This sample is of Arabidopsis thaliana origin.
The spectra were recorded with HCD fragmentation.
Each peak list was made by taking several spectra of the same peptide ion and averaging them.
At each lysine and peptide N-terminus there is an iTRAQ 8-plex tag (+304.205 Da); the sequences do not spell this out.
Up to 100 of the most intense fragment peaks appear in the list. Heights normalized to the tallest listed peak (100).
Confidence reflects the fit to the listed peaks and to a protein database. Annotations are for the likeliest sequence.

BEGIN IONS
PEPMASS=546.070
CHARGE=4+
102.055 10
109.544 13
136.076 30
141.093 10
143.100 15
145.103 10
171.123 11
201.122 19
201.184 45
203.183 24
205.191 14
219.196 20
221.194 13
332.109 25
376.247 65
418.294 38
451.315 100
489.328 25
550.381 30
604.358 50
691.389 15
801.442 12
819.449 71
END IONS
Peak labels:
451.315,y1 +K
550.381,y2 +V
376.247,b1 +A
489.328,b2 +L
604.358,b3 +D
691.389,b4 +S
819.449,b5 +Q
801.442,b5-H2O
201.122,internal-LS
332.109,internal-SED
102.055,imm. E
Putative IDs:
1. ALDSQIAALSEDIVK	0.99
Modifications: only the fixed ones
Explained intensity: 63%
Order not fixed by the main ion series: I6-I13